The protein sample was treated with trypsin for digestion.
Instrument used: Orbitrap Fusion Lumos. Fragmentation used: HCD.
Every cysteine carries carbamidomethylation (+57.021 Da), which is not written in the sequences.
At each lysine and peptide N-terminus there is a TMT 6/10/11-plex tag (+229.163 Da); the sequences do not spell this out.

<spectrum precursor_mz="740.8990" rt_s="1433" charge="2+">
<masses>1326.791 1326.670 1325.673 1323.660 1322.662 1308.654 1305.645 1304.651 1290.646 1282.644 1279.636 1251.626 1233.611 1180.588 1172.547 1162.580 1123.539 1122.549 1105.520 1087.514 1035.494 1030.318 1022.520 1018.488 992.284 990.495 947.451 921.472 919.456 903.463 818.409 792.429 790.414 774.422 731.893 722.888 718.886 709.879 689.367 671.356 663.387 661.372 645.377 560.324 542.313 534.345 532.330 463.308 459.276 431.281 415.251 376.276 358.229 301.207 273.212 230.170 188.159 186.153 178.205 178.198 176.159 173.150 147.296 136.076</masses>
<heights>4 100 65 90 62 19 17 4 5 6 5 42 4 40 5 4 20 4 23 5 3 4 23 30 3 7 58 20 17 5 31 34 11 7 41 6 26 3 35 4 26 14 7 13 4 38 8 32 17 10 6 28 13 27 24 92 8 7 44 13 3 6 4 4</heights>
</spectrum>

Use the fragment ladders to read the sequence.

With m/z 740.8990 and charge 2+, the precursor has a neutral mass of 1479.783 Da.

Start at 19.018 (water plus a proton) and follow the y series from the C-terminus:
y1 376.276: +357.258 = K(+229.16)
y2 463.308: +87.032 = S
y3 534.345: +71.037 = A
y4 663.387: +129.042 = E
y5 792.429: +129.042 = E
y6 921.472: +129.043 = E
y7 1022.520: +101.048 = T
y9 1180.588: +158.068 = a gap that may be A + S, or G + T (this step gives no order)
Last y ion to MH+: 300.20 = A with the terminal +229.16

Start at 1.007 (a proton) and follow the b series from the N-terminus:
b1 301.207: +300.200 = A with the terminal +229.16
b2 358.229: +57.022 = G
b3 459.276: +101.047 = T
b4 560.324: +101.048 = T
b5 689.367: +129.043 = E
b6 818.409: +129.042 = E
b7 947.451: +129.042 = E
b8 1018.488: +71.037 = A
b9 1105.520: +87.032 = S
From the last b ion up to MH+ less water: 357.26 = K(+229.16)

This spectrum was matched to AGTTEEEASK, which has a computed mass of 1479.782 Da.

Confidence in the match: secure, 99%
Assignments:
230.170  intact tag
273.212  a(1)
301.207  b(1)
358.229  b(2)
376.276  y(1)
431.281  a(3)
459.276  b(3)
463.308  y(2)
532.330  a(4)
534.345  y(3)
542.313  b(4)-H2O
560.324  b(4)
645.377  y(4)-H2O
661.372  a(5)
663.387  y(4)
671.356  b(5)-H2O
689.367  b(5)
731.893  precursor-H2O 2+
774.422  y(5)-H2O
790.414  a(6)
792.429  y(5)
818.409  b(6)
903.463  y(6)-H2O
919.456  a(7)
921.472  y(6)
947.451  b(7)
990.495  a(8)
1018.488  b(8)
1022.520  y(7)
1087.514  b(9)-H2O
1105.520  b(9)
1162.580  y(9)-H2O
1180.588  y(9)